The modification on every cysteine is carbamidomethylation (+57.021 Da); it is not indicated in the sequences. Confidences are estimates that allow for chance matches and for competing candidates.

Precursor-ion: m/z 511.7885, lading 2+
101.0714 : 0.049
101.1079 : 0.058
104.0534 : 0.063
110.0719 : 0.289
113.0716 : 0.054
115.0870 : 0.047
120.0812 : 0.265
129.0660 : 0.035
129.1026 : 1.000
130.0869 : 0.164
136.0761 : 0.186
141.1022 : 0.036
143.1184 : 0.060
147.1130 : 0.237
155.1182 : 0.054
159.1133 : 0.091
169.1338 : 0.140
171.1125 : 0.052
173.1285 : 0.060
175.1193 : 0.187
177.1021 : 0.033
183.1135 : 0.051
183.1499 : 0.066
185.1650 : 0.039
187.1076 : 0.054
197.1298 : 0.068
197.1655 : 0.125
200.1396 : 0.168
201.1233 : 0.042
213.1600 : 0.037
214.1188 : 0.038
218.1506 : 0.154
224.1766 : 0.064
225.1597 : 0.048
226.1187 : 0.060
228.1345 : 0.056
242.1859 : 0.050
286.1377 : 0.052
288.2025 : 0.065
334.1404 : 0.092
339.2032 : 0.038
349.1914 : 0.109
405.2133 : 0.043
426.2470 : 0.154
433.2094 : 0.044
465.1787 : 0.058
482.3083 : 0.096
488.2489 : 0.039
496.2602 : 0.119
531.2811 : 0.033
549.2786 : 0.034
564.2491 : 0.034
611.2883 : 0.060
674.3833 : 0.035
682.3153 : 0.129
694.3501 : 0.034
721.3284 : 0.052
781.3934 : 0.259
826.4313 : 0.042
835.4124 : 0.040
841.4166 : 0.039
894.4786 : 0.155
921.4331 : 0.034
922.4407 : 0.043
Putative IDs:
  KLVADFMAK: very high, 99%
Mods: none | Chemical formula: C47H79N11O12S | Calculated monoisotopic mass: 1021.5630 Da | Intensity explained: 52% | Backbone bonds with an ion: 7 of 8 | Order not shown by the fragments: V3-A4
Peak assignments:
101.11: a1
104.05: imm(M)
120.08: imm(F)
129.10: y1-H2O
130.09: y1-NH3
147.11: y1
200.14: y2-H2O
201.12: y2-NH3
218.15: y2
224.18: b2-H2O
225.16: b2-NH3
242.19: b2
334.14: ADF internal
349.19: y3
433.21: VADF internal
465.18: ADFM internal
496.26: y4
611.29: y5
674.38: b6
781.39: y7
894.48: y8

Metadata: organism=Homo sapiens. The spectra were recorded with HCD fragmentation.